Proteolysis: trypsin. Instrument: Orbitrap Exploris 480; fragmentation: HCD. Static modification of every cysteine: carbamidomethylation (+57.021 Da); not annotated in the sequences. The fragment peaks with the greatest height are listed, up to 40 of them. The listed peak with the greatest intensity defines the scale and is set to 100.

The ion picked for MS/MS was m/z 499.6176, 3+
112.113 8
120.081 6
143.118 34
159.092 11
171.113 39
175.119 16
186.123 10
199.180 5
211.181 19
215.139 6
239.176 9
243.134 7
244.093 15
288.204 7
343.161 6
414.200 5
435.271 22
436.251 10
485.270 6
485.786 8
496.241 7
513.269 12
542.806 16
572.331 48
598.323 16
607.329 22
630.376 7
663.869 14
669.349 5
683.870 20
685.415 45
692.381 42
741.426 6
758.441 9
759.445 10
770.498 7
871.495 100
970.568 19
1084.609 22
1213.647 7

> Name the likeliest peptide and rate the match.
IGLENVWLHFIR (confident)

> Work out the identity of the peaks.
175.119 -> y(1) | 288.204 -> y(2) | 435.271 -> y(3) | 572.331 -> y(4) | 685.415 -> y(5) | 871.495 -> y(6) | 436.251 -> y(6)++ | 970.568 -> y(7) | 485.786 -> y(7)++ | 1084.609 -> y(8) | 542.806 -> y(8)++ | 1213.647 -> y(9) | 607.329 -> y(9)++ | 663.869 -> y(10)++ | 692.381 -> y(11)++ | 171.113 -> b(2) | 598.323 -> y(9)-H2O++ | 683.870 -> y(11)-NH3++ | 143.118 -> a(2) | 215.139 -> int. LE-CO | 243.134 -> int. LE | 244.093 -> int. EN | 343.161 -> int. ENV | 414.200 -> int. GLEN | 120.081 -> immonium F | 159.092 -> immonium W

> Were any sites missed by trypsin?
None present.

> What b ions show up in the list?
b2.